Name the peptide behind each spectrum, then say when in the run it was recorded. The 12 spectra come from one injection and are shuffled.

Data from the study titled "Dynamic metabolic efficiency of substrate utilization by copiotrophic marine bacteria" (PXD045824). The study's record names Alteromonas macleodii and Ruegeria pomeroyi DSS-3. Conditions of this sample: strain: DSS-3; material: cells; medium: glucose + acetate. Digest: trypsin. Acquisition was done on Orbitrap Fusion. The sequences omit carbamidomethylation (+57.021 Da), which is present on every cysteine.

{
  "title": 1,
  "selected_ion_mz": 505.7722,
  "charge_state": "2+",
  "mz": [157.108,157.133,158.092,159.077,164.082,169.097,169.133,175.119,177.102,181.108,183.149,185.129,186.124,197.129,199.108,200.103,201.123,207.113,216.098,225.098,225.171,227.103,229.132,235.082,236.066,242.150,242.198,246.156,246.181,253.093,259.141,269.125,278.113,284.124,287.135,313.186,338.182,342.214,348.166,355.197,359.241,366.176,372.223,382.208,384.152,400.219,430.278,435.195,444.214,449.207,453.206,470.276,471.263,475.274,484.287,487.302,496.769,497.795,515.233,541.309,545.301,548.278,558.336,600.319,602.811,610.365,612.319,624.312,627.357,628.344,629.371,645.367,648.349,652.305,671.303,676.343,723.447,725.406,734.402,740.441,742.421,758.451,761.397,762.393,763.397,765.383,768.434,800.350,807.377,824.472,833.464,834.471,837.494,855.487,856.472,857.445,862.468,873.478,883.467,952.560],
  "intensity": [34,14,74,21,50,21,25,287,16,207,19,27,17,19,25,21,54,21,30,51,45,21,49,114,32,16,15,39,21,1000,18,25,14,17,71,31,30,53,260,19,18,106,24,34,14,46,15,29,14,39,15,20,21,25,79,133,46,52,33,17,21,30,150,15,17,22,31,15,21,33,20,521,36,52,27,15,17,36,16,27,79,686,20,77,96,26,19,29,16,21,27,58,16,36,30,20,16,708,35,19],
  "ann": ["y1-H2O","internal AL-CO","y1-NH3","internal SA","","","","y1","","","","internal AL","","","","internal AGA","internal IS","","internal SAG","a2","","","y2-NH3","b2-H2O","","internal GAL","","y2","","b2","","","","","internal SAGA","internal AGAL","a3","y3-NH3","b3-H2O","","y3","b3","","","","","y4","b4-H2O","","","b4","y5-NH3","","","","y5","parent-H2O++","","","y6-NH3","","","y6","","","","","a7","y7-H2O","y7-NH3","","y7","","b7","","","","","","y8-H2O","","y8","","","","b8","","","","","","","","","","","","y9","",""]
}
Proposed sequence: HDISAGALAR
How sure: near certain, 99%
Competing matches: -
Apparently also in the isolation window: RIPTAALNR (2+), giving b6 610.37, b7 723.45, y7 742.42, b8 837.49
Recorded at 42.0 min

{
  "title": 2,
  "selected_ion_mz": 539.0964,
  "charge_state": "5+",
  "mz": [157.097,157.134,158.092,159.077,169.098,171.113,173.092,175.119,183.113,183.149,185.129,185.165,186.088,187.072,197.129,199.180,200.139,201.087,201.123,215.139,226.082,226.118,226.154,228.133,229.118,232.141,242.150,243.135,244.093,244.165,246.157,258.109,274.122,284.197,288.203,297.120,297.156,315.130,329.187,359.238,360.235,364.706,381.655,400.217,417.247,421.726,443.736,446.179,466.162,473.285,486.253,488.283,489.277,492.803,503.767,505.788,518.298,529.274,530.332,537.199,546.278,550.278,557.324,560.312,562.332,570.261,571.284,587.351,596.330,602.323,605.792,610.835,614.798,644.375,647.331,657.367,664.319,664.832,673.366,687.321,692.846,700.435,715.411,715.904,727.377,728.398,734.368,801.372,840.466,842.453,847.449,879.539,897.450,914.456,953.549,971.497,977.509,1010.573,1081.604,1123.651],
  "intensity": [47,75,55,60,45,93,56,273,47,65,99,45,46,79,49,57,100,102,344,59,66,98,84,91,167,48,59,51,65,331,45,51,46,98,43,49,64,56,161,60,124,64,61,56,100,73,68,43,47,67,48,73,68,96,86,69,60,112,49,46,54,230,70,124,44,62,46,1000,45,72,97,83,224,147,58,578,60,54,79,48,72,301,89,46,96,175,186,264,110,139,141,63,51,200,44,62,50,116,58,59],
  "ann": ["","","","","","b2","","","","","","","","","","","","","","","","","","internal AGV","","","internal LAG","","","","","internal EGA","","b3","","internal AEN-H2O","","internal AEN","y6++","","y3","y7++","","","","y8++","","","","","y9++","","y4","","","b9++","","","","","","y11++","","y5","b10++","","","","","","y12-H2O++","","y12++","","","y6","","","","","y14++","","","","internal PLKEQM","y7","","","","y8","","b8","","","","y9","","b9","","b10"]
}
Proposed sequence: LGIPLKEQMILAGVEGAENAPAEGRK
How sure: near certain, 99%
Competing matches: -
Recorded at 103.2 min

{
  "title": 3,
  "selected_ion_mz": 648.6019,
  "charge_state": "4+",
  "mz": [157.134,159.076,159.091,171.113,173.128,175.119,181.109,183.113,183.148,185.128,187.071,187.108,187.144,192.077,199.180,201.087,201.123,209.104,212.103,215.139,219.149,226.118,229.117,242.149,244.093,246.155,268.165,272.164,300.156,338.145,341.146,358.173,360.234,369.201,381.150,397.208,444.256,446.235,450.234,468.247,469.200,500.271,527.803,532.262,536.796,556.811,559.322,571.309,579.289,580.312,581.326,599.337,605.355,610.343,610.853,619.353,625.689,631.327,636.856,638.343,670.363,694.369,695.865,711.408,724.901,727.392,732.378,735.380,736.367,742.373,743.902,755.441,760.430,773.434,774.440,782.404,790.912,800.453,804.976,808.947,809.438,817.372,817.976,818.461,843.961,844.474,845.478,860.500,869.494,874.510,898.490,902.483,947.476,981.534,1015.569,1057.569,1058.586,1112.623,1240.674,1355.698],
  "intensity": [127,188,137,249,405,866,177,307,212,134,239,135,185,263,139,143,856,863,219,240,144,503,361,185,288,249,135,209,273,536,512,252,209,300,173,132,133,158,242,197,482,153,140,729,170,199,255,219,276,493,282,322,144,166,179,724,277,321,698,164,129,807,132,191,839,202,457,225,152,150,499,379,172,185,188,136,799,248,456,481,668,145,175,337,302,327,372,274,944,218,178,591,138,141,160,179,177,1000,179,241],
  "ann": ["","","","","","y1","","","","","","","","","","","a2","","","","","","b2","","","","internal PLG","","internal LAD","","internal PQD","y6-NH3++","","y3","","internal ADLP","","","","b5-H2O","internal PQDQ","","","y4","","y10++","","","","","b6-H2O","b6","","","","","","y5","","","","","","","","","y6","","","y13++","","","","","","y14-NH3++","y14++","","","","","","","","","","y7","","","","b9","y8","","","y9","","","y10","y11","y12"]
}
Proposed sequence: EVVTGLLADLPQDQPLGLTVYGHR
How sure: near certain, 99%
Competing matches: -
Recorded at 122.8 min

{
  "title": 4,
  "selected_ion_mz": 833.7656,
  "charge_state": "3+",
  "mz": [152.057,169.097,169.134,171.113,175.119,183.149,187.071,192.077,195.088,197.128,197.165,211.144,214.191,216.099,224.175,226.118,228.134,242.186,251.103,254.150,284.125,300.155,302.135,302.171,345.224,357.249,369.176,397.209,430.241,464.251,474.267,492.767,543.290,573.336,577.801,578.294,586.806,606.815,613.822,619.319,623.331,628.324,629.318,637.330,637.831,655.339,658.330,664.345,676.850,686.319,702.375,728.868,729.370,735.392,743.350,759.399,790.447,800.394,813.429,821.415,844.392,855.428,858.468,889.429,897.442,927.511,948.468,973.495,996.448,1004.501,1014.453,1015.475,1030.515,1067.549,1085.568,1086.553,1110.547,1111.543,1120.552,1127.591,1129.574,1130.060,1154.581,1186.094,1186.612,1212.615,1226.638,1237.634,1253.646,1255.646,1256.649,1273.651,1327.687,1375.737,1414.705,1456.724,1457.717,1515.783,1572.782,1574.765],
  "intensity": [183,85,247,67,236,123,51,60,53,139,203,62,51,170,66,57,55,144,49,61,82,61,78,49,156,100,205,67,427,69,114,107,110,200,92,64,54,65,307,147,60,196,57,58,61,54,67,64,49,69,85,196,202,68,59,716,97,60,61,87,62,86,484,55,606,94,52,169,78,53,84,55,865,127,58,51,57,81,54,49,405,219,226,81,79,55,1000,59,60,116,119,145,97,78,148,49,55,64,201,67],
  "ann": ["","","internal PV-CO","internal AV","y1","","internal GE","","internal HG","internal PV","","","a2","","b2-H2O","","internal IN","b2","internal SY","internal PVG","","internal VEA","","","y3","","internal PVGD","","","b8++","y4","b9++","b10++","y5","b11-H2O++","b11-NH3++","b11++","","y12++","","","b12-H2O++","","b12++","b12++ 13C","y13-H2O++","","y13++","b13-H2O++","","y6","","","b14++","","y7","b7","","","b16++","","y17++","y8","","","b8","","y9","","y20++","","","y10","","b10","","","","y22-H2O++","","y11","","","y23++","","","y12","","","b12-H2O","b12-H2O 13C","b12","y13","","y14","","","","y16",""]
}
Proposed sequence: KISYINAHGTSTPVGDVGEVEAVR
How sure: near certain, 99%
Competing matches: -
Apparently also in the isolation window: EATLVSGLPPTGDPGTR (2+), giving b3 302.14, y4 430.24, y8 800.39, y9 897.44, y11 1067.55, y12 1154.58, y13 1253.65
Recorded at 76.5 min

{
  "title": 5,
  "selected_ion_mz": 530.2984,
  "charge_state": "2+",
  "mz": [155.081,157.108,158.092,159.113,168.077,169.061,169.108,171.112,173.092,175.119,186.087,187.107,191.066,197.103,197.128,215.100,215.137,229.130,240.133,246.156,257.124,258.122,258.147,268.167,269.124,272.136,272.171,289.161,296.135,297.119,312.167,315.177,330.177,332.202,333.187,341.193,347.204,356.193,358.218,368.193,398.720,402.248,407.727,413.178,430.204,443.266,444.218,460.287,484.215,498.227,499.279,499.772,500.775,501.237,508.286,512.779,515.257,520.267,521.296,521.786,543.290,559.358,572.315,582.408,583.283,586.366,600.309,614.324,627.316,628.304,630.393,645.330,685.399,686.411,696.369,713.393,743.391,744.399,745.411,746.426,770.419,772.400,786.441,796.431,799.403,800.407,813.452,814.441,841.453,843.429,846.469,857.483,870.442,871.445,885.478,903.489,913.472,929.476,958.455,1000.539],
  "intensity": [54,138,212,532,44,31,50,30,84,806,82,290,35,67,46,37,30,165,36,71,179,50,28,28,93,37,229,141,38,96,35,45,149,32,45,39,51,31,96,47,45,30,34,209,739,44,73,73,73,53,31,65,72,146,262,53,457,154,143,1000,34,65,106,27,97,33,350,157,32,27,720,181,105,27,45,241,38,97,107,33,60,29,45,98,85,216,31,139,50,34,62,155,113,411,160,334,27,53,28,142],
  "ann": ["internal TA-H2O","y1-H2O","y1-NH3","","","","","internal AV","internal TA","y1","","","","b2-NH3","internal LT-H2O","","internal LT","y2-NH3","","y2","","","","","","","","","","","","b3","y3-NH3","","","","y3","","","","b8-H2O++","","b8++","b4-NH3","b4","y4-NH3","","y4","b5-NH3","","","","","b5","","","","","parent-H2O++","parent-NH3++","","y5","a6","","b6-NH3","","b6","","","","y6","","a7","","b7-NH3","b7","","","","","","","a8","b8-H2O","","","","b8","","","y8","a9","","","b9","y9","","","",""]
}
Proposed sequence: RGTDAVLTAR
How sure: near certain, 99%
Competing matches: -
Apparently also in the isolation window: SVAGQVPEGGR (2+), giving b2 187.11, b3 258.15, y3 289.16, y5 515.26, y6 614.32, y8 799.40, y9 870.44
Recorded at 37.8 min

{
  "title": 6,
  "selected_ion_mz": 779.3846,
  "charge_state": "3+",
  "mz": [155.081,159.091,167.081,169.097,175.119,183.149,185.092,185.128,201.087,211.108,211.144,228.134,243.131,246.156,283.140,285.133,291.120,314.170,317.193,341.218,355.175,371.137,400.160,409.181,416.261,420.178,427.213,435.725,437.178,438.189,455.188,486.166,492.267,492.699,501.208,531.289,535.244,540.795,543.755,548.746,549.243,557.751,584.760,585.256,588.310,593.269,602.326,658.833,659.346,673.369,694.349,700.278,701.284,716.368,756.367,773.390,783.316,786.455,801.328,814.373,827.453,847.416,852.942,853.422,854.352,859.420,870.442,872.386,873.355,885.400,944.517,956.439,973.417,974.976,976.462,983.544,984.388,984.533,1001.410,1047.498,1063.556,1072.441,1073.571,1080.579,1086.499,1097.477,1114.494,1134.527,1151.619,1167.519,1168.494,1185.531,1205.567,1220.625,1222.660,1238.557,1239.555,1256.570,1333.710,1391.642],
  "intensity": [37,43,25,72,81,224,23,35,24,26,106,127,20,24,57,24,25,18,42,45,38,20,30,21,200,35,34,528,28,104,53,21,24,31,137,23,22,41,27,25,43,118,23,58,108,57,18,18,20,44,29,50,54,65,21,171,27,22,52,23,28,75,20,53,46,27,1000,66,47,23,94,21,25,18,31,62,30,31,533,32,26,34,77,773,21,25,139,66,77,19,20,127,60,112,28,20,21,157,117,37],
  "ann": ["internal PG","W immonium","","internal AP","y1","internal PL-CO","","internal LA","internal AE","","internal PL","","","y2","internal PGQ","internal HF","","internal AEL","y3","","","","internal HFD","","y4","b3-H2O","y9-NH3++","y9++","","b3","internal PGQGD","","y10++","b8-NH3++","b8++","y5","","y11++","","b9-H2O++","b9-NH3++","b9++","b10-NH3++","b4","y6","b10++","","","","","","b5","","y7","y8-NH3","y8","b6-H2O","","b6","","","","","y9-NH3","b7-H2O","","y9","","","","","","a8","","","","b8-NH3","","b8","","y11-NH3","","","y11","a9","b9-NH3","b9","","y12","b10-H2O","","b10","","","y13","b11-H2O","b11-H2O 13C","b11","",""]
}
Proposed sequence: NWHFDTAELAAPLPGQGDVAAR
How sure: near certain, 99%
Competing matches: -
Recorded at 102.8 min

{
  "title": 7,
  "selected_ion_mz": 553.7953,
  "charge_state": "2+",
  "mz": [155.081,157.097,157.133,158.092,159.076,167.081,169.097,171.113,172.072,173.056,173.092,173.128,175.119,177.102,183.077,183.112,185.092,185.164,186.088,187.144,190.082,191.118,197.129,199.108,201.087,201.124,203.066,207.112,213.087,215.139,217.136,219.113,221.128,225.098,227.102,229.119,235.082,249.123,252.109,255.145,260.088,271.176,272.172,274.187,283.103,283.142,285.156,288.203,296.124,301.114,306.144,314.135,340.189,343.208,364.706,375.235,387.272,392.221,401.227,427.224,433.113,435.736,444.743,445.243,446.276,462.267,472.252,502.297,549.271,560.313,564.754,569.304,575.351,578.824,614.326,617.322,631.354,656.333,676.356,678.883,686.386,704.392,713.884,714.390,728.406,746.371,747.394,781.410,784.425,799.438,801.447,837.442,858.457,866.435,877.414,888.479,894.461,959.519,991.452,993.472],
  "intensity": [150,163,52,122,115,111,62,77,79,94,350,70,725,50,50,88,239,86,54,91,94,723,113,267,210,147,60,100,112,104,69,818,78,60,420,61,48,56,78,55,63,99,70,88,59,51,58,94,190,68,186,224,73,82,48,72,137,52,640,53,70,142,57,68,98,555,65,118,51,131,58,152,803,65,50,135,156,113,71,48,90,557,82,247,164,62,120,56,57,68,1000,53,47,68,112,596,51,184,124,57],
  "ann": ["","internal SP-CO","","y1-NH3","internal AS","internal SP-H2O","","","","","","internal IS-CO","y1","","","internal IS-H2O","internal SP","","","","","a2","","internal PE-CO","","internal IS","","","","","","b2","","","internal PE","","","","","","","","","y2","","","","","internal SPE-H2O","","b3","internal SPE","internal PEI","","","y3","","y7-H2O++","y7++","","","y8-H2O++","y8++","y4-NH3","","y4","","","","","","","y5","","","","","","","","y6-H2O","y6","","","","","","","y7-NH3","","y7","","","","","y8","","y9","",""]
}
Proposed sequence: FASPEISTVR
How sure: near certain, 99%
Competing matches: -
Recorded at 64.5 min

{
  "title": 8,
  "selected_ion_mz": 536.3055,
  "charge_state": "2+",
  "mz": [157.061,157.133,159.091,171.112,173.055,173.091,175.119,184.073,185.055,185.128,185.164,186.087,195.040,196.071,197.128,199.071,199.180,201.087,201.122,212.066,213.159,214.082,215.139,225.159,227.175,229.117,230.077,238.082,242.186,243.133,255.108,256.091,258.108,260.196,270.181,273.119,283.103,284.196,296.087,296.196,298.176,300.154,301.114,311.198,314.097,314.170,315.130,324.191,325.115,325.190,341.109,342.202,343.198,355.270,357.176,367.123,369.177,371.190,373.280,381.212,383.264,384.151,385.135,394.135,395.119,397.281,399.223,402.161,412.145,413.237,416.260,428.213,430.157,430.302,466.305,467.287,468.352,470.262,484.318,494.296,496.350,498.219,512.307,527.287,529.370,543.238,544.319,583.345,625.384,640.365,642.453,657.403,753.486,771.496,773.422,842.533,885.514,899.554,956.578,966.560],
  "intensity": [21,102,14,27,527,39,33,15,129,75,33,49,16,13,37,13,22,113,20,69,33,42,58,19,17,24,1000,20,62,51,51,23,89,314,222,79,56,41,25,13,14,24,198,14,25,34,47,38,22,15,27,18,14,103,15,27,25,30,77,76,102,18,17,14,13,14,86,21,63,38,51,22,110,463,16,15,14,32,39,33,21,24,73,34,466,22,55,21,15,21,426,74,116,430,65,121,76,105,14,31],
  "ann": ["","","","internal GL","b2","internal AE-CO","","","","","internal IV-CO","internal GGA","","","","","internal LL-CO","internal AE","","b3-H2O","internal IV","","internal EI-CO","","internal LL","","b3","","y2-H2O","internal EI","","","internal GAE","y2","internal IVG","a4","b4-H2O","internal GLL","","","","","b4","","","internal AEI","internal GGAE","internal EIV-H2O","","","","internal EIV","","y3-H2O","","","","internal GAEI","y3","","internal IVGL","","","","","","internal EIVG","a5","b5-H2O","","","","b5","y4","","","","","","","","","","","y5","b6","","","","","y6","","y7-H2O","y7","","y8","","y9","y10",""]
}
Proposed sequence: DGGAEIVGLLK
How sure: near certain, 99%
Competing matches: -
Apparently also in the isolation window: ALIDLQGALR (2+), giving y1 175.12, b2 185.13, b4 413.24, y4 416.26, y5 544.32, y6 657.40, y8 885.51
Recorded at 95.8 min

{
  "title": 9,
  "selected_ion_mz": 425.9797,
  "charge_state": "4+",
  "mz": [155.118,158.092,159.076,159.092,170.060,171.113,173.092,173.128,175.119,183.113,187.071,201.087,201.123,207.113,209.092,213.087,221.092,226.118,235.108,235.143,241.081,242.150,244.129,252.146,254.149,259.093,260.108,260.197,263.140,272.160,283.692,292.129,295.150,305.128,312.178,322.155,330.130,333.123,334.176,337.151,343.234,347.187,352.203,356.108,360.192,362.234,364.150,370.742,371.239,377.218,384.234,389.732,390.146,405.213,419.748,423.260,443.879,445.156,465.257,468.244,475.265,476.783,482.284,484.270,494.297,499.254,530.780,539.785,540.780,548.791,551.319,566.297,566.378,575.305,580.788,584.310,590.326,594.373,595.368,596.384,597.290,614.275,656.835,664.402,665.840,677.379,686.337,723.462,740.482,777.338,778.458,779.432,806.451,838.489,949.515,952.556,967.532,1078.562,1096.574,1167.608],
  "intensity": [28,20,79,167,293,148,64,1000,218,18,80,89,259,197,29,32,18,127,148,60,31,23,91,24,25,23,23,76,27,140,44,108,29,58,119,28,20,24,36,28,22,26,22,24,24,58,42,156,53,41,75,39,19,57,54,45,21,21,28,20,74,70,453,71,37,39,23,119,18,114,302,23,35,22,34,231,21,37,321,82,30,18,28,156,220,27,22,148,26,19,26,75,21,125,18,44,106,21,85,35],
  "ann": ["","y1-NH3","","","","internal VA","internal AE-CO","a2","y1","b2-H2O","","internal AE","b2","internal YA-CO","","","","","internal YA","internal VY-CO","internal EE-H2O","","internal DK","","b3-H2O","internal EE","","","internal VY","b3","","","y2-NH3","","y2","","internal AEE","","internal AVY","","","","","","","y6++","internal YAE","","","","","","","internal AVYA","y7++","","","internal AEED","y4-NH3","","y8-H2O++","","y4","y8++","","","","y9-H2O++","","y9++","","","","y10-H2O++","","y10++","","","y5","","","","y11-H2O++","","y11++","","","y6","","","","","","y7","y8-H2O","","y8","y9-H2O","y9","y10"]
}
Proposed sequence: TVAVYAEEDKLGLHR
How sure: near certain, 99%
Competing matches: -
Recorded at 69.9 min

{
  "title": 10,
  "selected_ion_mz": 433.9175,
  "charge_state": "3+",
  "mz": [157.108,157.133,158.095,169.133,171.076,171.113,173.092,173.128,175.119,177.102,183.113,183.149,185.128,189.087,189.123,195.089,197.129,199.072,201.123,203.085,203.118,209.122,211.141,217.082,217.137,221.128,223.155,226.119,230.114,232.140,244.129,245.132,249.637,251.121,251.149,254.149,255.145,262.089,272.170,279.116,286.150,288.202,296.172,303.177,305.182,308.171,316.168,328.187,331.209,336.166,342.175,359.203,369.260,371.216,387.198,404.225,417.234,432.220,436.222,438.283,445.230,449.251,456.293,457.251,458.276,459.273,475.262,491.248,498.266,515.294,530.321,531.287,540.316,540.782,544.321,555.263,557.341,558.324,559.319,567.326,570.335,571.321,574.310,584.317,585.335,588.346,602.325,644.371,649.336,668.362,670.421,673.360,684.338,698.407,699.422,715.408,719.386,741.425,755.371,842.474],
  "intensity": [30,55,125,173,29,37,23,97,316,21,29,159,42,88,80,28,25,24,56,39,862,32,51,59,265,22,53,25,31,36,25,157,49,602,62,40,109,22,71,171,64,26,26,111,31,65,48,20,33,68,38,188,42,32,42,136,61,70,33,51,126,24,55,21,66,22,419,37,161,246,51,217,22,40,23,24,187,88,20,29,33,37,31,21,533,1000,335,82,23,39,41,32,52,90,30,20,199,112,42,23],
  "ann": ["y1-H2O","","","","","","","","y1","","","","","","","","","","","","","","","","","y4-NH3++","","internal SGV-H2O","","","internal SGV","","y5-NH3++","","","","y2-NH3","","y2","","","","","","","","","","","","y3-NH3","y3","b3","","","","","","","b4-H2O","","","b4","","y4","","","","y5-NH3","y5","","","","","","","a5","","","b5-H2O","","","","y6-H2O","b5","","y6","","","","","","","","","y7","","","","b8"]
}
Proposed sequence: RVLSEISGVSPR
How sure: near certain, 99%
Competing matches: -
Apparently also in the isolation window: FMLATQR (2+), giving b2 279.12, y2 303.18, y3 404.23, y4 475.26, y5 588.35, y6 719.39
Recorded at 57.9 min

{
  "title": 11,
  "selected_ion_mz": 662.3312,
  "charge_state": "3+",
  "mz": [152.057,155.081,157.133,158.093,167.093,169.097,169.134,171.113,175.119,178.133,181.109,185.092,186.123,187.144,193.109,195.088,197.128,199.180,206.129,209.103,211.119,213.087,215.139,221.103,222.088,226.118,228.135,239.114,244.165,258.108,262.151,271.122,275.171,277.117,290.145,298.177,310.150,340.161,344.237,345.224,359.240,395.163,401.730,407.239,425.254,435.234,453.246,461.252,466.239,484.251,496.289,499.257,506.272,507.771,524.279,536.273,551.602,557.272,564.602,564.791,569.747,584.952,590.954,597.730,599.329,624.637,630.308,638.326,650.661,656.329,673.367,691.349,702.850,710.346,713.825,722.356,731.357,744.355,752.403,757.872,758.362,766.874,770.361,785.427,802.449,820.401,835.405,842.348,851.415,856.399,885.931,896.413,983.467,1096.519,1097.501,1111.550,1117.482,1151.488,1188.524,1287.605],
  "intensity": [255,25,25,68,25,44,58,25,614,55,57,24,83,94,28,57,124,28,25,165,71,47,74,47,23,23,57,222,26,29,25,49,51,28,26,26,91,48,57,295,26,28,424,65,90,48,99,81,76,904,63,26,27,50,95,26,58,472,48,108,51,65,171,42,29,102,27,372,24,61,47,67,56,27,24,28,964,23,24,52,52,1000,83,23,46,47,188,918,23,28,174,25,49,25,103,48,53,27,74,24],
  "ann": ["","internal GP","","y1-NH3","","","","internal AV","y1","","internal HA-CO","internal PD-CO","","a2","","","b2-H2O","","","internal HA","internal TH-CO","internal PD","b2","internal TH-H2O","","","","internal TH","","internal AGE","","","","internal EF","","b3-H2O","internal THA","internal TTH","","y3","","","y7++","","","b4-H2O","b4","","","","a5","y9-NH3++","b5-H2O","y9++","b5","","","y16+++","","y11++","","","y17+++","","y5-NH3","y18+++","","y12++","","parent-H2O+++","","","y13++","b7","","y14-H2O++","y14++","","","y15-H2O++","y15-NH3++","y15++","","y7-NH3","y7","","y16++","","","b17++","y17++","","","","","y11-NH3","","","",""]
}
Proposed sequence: LTTHAGEFGGPDSVRDAVR
How sure: near certain, 99%
Competing matches: -
Recorded at 63.8 min

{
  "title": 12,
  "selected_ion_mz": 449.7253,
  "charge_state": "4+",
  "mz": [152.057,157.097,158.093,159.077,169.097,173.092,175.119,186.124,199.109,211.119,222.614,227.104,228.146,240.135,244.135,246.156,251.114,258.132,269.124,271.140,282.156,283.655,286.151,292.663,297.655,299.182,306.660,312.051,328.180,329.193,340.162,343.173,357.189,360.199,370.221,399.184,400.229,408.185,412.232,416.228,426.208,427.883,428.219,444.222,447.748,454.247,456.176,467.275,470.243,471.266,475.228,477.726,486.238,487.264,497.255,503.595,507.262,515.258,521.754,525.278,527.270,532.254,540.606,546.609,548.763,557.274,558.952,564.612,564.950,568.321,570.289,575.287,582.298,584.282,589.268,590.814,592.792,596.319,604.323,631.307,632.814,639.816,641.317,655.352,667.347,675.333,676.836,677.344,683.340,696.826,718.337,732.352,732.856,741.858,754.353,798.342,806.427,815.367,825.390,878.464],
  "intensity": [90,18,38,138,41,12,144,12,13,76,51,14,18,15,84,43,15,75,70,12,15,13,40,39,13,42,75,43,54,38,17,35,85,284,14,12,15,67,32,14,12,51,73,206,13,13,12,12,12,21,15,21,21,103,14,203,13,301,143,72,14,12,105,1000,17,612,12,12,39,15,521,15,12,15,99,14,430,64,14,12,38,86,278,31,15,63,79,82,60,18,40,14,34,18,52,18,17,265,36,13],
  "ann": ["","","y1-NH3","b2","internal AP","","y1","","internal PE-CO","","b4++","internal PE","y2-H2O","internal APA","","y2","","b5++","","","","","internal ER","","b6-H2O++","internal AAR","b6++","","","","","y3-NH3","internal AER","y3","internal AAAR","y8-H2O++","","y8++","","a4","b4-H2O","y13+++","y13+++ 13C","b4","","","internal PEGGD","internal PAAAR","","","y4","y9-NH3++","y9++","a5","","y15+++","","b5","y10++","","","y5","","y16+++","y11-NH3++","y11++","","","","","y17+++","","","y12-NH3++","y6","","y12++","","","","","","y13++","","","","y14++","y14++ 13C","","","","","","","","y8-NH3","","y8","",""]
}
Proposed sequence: SAERAPAAARPEGGDNAR
How sure: near certain, 99%
Competing matches: -
Recorded at 30.4 min